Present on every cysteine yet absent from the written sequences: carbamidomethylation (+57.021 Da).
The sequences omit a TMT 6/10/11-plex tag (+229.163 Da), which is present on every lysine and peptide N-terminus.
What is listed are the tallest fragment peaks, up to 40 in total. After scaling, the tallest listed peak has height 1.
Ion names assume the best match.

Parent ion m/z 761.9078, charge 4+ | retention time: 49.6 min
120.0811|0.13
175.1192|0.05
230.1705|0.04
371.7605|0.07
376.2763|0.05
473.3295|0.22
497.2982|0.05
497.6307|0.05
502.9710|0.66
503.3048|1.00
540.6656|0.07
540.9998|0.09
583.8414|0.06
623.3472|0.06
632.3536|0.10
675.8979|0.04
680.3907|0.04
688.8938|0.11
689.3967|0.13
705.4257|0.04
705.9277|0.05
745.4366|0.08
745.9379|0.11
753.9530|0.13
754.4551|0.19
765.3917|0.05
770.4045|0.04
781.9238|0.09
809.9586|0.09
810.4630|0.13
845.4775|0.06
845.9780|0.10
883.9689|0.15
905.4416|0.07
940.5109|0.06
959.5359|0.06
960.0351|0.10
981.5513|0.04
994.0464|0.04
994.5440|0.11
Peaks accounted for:
y(1)	376.28
y(2)	473.33
y(6)	905.44
b(9)^2+	583.84
b(13)^2+	781.92
b(15)^2+	883.97
b(16)^2+	940.51
imm. F	120.08
whole tag	230.17
Peptide: ERIPEALAGPPSDFGLFLSDDDPK
How sure: highly likely, 90%
PTMs: only the fixed ones | Formula: C132[13C]8H216N30[15N]2O43 | Monoisotopic mass: 3043.5908 Da | Precursor error: +3.7 ppm | Intensity explained: 18% | Cleavages seen: 7 of 23 | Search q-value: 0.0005 | Protein match: Talin 1 (Tln1, G3V852) | Order taken from the database: E1-G9, P10-D13, F14-G15, F17-L18, S19-D22

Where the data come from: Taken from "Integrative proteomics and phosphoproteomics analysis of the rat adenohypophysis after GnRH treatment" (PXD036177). The origin of the sample is Rattus norvegicus. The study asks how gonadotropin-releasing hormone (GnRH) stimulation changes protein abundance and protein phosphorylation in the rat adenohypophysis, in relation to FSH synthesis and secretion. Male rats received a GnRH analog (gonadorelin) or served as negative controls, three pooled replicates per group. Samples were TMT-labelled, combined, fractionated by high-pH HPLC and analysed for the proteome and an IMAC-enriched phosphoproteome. Recorded for this sample: material: adenohypophysis; multiplexed conditions: negative control and GnRH (gonadorelin) treated. The digest was prepared with trypsin. Mass spectrometer Q Exactive HF, fragmentation HCD.